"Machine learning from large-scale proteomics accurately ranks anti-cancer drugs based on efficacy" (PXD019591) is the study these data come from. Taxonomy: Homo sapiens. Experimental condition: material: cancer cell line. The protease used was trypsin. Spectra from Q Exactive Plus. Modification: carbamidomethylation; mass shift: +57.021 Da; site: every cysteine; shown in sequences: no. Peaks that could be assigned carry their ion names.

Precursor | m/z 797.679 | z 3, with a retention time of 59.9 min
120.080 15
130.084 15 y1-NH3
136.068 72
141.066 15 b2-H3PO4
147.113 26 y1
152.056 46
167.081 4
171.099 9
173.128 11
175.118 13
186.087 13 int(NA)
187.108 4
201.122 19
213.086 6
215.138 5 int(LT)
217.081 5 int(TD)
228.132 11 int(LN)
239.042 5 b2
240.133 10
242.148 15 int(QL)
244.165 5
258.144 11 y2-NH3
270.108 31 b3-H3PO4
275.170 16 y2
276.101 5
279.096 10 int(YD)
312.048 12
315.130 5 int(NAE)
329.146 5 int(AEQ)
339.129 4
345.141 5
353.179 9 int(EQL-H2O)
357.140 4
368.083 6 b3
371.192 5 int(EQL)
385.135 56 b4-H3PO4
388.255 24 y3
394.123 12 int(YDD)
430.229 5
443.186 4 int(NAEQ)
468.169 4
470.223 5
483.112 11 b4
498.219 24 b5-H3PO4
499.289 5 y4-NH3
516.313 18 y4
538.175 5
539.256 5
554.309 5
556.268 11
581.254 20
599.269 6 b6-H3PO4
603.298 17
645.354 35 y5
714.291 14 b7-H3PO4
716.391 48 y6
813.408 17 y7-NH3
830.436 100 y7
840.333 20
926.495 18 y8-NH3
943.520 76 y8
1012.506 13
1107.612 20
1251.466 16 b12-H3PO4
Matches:
- S[Phospho]AEDLTDGSYDDVLNAEQLQK (confidence 99%)
Modifications: phosphorylation on S1
Molecular formula: C96H152N25O44P
Bonds covered: 11 of 20
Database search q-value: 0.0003
Observed mass: 2390.015 Da
Order not shown by the fragments: S1-A2, L5-V13